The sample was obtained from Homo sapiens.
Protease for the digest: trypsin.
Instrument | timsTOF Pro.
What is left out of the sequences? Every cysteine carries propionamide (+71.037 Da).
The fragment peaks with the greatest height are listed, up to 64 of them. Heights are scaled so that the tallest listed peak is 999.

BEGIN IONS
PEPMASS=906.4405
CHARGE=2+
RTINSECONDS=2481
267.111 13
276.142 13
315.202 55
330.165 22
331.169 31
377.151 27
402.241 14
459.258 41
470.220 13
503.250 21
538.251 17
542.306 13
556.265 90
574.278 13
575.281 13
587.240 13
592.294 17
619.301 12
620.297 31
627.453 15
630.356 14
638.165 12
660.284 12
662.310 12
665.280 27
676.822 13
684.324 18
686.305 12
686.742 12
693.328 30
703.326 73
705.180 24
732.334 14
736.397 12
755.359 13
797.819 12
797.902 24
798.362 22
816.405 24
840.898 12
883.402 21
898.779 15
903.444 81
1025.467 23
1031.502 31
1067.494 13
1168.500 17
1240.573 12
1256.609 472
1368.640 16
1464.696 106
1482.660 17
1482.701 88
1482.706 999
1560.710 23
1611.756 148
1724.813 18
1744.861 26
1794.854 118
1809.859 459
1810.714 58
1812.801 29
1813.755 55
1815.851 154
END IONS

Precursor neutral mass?
Applying (m/z − 1.00728) × 2 yields 1810.866 Da.

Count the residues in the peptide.
Length: 17 residues.

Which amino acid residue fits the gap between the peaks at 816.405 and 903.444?
The interval measures 87.039 and matches serine (S), residue mass 87.032.

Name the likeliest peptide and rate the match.
SLEPEPQQSLEDGSPAK
Confidence in the match: confident

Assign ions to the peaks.
315.20 y3, 330.17 b3, 402.24 y4, 459.26 y5, 538.25 b5-H2O, 556.27 b5, 574.28 y6, 620.30 y12-NH3++, 684.32 y13-H2O++, 686.31 y7-NH3, 693.33 y13++, 703.33 y7, 816.41 y8, 903.44 y9, 1031.50 y10, 1256.61 y12, 1368.64 y13-NH3, 1464.70 y14-H2O, 1482.71 y14, 1611.76 y15, 1724.81 y16

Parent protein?
Protein HID1 (HID1, Q8IV36), residues 640 to 656.

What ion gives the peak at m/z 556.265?
mz=556.265; ion=b5; description=the first 5 residues (SLEPE), charge 1+